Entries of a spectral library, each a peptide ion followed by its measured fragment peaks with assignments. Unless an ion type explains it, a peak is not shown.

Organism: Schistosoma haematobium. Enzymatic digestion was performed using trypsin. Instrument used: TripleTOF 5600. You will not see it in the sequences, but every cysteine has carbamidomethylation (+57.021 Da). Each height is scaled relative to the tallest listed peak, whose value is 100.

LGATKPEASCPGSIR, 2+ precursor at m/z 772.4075
1. 171.114(7.8) = b2
2. 175.118(11.6) = y1
3. 242.146(9.5) = b3
4. 288.208(5.4) = y2
5. 325.185(12.4) = b4-H2O
6. 453.283(7.2) = b5-H2O
7. 471.301(8.2) = b5
8. 529.317(11.1) = y5
9. 776.377(5.6) = y7
10. 847.403(11.6) = y8
11. 1073.510(100.0) = y10
Match probability: 99%